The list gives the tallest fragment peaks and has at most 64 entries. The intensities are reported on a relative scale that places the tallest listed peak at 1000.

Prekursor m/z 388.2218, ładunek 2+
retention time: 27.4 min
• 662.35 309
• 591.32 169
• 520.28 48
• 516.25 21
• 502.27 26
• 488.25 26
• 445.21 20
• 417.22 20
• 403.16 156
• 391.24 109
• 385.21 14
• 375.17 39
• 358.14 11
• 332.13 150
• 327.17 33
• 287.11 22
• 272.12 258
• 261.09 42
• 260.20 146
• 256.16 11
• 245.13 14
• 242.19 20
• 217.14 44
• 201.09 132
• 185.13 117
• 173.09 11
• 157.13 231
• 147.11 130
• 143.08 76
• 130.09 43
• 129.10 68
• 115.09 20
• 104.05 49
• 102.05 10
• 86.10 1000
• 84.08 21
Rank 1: IAAEMIK
Conf.: almost certain
Precursor error: -2.5 ppm | Matched intensity: 97% | Bonds covered: 6 of 6 | Precursor neutral mass: 774.429 Da | Order not fixed by the main ion series: none
Labelled peaks:
- 86.10: immonium L/I
- 662.35: y6
- 272.12: internal AAE
- 157.13: a2
- 591.32: y5
- 403.16: internal AAEM
- 332.13: internal AEM
- 260.20: y2
- 201.09: internal AE
- 147.11: y1
- 185.13: b2
- 391.24: y3
- 143.08: internal AA
- 129.10: y1-H2O
- 104.05: immonium M
- 520.28: y4
- 217.14: internal MI-CO
- 130.09: y1-NH3
- 261.09: internal EM
- 488.25: a5
- 502.27: y4-H2O
- 516.25: b5
- 84.08: immonium K-NH3
- 242.19: y2-H2O
- 115.09: internal AA-CO
- 445.21: internal AEMI
- 245.13: internal MI
- 385.21: b4
- 173.09: internal AE-CO
- 256.16: b3
- 102.05: immonium E

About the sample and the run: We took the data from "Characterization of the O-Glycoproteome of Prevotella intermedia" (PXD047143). The sample was taken from Prevotella intermedia ATCC 25611 = DSM 20706. Conditions of this sample: strain: ATCC 25611. Digestion: trypsin. Note that the instrument was Orbitrap Fusion Lumos.